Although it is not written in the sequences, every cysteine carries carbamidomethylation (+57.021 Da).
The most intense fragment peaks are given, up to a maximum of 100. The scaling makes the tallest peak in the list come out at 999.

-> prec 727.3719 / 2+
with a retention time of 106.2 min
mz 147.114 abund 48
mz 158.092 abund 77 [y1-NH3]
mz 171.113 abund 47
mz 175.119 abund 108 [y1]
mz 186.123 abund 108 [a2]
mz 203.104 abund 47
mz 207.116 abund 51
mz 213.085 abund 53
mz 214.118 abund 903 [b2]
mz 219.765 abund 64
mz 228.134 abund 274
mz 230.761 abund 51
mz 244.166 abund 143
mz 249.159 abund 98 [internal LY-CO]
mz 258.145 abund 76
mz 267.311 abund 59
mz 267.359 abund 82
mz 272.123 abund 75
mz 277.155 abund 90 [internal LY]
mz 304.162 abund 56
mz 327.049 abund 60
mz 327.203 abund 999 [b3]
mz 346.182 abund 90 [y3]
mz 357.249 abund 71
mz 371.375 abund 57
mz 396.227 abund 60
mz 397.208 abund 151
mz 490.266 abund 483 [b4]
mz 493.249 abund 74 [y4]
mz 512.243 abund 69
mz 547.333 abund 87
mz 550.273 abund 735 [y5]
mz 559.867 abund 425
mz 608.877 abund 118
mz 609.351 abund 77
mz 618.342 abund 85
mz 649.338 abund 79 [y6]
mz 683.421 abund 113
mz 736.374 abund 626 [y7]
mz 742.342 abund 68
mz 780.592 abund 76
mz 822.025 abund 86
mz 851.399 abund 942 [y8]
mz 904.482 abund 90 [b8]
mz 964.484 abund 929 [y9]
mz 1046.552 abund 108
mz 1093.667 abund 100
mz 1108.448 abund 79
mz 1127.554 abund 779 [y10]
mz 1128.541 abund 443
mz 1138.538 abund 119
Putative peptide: (carb)-GILYIDSVGFNGR
How sure: 99%
Calculated mass: 1452.7361 Da
Precursor mass error: -4.7 ppm
Share of listed intensity explained: 67%
Bonds covered: 10 of 12
Protein: Pantothenate kinase 2, mitochondrial (PANK2, Q9BZ23)
Residues: 345-357
Observed mass: 1452.729 Da
Order taken from the database: G1-I2, N11-G12

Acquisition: The sample was sourced from Homo sapiens. Recorded for this sample: strain: NB4; material: cells; medium: RPMI-1640; method: label-free nanoLC-MS/MS, Q Exactive, Top10 HCD. The protein sample was treated with trypsin for digestion. Fragmentation method: HCD.